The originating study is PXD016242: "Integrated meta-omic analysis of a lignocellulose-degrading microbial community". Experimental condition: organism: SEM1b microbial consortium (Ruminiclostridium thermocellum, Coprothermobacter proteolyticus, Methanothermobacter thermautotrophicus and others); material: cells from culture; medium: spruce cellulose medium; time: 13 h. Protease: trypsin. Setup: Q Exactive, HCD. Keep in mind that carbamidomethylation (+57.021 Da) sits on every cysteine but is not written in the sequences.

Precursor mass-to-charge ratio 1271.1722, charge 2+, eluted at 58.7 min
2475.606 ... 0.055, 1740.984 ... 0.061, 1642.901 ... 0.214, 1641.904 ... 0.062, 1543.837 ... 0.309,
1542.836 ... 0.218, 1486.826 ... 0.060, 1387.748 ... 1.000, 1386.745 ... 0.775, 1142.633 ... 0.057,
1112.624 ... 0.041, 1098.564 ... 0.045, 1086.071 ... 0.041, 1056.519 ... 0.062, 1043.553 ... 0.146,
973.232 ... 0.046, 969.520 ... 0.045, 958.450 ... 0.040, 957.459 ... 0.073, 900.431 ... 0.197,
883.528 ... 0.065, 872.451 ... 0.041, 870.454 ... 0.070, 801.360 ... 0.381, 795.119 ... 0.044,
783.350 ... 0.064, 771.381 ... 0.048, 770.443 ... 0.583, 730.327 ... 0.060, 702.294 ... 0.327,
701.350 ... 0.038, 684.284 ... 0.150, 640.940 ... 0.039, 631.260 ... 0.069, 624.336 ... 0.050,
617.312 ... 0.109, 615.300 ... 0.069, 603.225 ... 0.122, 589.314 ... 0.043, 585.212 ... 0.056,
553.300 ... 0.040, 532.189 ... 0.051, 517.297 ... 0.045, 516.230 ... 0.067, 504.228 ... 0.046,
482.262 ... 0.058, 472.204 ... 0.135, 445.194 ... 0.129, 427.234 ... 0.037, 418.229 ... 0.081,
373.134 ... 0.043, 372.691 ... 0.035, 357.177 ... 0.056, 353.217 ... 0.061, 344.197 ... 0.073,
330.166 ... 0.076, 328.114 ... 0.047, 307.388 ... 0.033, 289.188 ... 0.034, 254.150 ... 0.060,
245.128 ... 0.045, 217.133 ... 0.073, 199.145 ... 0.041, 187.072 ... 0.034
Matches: {"VADADTEVVVGVPFVCLPGVVEAAK": "confident, 99%"}
Modified residues: only the fixed ones
Precursor mass error: +4.0 ppm
Share of listed intensity explained: 77%
Protein match: Triosephosphate isomerase (tpiA, A3DBQ1)
Organism: Acetivibrio thermocellus
Marked peaks: y13+ 13C = 1387.748, y13+ = 1386.745, y8+ = 770.443, b8+ = 801.360, b7+ = 702.294, y15+ 13C = 1543.837, y15+ = 1542.836, b9+ = 900.431, b7-H2O+ = 684.284, y10+ = 1043.553, b5+ = 472.204, int(DTEV) = 445.194, int(PFVCL) = 617.312, y4+ = 418.229, int(TEV) = 330.166, int(PF-CO) = 217.133, int(VPF) = 344.197, y9+ = 883.528, b8-H2O+ = 783.350, y16+ = 1641.904, b11+ = 1056.519, y17+ = 1740.984, int(VGVP) = 353.217, int(GVP) = 254.150, int(PGVVE) = 482.262, y11+ = 1142.633, b4+ = 357.177, int(PFVC) = 504.228, int(PF) = 245.128, y5+ = 517.297, int(ADAD) = 373.134, int(VV) = 199.145, int(PGVVEA) = 553.300, int(AD) = 187.072, y3+ = 289.188